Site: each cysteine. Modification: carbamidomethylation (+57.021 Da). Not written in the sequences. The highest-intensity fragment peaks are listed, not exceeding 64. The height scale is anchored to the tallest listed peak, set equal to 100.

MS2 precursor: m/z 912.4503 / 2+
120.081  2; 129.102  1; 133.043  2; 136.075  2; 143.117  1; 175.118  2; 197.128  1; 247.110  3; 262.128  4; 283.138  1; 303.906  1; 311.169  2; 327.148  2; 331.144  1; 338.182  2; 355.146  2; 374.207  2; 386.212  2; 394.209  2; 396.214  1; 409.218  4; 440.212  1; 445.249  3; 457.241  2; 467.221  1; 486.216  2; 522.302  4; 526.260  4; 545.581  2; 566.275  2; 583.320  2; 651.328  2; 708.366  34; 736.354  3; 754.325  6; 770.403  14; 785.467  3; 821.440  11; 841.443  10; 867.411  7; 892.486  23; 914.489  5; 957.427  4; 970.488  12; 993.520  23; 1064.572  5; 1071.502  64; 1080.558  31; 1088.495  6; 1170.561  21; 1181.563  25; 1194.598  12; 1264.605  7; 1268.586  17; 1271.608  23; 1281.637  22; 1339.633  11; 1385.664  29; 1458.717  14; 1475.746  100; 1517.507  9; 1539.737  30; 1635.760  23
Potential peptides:
- NGAPVNTVGFLSAEEYR	high
Molecular formula: C80H122N22O27; Precursor mass error: +0.6 ppm; Matched intensity: 29%; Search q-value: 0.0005; Protein match: RNA helicase (PPAR00522_LOCUS8497, A0A7S0YC64); Stretches of unproven order: N1-V5, G9-F10, S12-E14
Fragment matches:
ion	m/z
y9	1071.502
y12	1385.664
y11	1271.608
y15-NH3	1635.760
y10	1170.561
b14-H2O	1339.633
y7	867.411
y6	754.325
b8-NH3	736.354
y1	175.118
immonium F	120.081
y2	338.182
internal PVN	311.169
immonium Y	136.075
y3	467.221

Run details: Organism of origin: Polytomella sp. SAG 198.80. Sample conditions: strain: SAG 198.80; material: cells; medium: HBP medium with butyrate (1 gC/L); time: exponential growth phase. The peptides result from digestion with trypsin. Run on Q Exactive HF.